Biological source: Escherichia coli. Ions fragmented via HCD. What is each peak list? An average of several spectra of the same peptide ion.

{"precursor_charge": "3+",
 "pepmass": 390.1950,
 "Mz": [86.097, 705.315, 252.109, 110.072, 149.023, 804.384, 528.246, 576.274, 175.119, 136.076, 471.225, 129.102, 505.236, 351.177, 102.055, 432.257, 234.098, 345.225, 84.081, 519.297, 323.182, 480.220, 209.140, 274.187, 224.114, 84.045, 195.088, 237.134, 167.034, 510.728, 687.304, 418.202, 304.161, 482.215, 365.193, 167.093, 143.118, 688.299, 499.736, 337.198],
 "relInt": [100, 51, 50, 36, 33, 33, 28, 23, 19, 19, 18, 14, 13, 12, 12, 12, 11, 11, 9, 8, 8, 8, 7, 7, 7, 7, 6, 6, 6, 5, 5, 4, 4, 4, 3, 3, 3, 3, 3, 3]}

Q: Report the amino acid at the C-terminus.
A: It is arginine (R).

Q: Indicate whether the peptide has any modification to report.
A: No reportable modification.

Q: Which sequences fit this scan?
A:
  LGGHVEASNER (prob. 0.99)

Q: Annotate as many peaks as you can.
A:
84.045 → immonium E-H2O
86.097 → immonium L/I
102.055 → immonium E
110.072 → immonium H
143.118 → a2
167.093 → int GH-CO
175.119 → y1
195.088 → int GH
209.140 → int HV-CO
237.134 → int HV
252.109 → int GGH
304.161 → y2
337.198 → a4
351.177 → int GGHV
365.193 → b4
418.202 → y3
471.225 → y8++
499.736 → y9++
505.236 → y4
528.246 → y10++
576.274 → y5
687.304 → y6-H2O
688.299 → y6-H2O 13C
705.315 → y6
804.384 → y7

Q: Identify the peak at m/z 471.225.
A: At m/z 471.225: y8++, corresponding to the last 8 residues (HVEASNER), charge 2+.